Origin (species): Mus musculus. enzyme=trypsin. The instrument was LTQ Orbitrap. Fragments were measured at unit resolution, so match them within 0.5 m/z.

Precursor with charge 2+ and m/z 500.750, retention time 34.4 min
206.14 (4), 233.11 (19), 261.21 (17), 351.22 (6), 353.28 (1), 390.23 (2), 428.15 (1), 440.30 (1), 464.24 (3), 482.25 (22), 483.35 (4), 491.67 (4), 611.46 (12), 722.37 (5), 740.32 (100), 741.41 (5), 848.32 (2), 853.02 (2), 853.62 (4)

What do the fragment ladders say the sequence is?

The neutral mass calculated from the precursor m/z 500.750 and charge 2+ is 999.485 Da.

The y-ion series, read from the C-terminus, with a start of 19.018 (water plus a proton):
y? 353.28: +334.26 = a gap (residues unknown)
y? 482.25: +128.97 = E
y? 611.46: +129.21 = E
y? 740.32: +128.86 = E
y? 853.62: +113.30 = L/I
From: last y ion; to: whole peptide (MH+); difference: 146.87 = F

From the N-terminus, the b series, with one proton (1.007) as its origin:
b2 261.21: +260.20 = a gap, perhaps E + M, or F + L/I, or L/I + M(+15.99), or P + Y
b3 390.23: +129.02 = E
b? 848.32: +458.09 = a gap (residues unknown)
MH+ minus water minus the last b ion: 134.16 = a gap (residues unknown)

Joining the ladders at b 848.32 and y 353.28: 200.10 = a gap, perhaps A + E, or L/I + S, or T + V

Result: FLEEE{200.10}{134.16}, incomplete where a mass is shown. Any L could be I.

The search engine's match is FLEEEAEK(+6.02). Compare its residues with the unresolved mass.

200.10 = AE (calculated 200.080)
134.16 = K(+6.02) (calculated 134.115)
Its calculated mass is 999.486 Da, and the precursor gives 999.485.

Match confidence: very high
Peaks accounted for:
mz,ion
233.11,a2
261.21,b2
353.28,y3
390.23,b3
464.24,y4-H2O
482.25,y4
483.35,y4 isotope
491.67,prec-H2O(2+)
611.46,y5
722.37,y6-H2O
740.32,y6
741.41,y6 isotope
848.32,b7
853.62,y7